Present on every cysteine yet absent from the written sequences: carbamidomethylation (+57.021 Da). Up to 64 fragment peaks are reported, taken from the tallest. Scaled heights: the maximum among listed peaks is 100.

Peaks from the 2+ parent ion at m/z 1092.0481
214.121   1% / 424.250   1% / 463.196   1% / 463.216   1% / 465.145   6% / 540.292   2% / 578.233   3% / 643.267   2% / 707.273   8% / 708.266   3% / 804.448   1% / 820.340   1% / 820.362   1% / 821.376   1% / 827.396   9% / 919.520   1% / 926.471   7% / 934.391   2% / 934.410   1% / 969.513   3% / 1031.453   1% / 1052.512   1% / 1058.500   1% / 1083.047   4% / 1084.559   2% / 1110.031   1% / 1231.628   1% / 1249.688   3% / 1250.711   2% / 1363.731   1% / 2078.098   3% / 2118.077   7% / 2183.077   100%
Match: DMAM[Oxidation]LEINPLIVTADDHLR
Posterior probability: 55%
Runners-up: DM[Oxidation]AMLEINPLIVTADDHLR (40%)
Localization is not certain.
From protein: Succinate--CoA ligase [ADP-forming] subunit beta (sucC, B8GYZ1)
Location: 202-220
Species: Caulobacter vibrioides
Precursor neutral mass: 2182.082 Da
Marked peaks for the leading candidate: b4+ 465.145 | y4+ 540.292 | b5+ 578.233 | b6+ 707.273 | b7+ 820.362 | y7+ 827.396 | y8+ 926.471 | b8+ 934.410 | b9+ 1031.453 | parent-H2O++ 1083.047 | y11+ 1249.688 | y12+ 1363.731 | parent+ 2183.077

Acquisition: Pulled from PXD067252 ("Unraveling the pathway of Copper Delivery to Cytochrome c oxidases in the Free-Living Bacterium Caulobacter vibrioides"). organism=Caulobacter vibrioides NA1000. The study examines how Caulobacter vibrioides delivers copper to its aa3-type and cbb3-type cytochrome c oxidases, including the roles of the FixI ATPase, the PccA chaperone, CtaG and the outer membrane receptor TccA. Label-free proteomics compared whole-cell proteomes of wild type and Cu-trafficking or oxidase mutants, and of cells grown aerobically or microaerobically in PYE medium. Sample conditions: strain: NA1000; material: whole cells. Enzymatic digestion was performed using trypsin. MS/MS acquired on timsTOF Pro.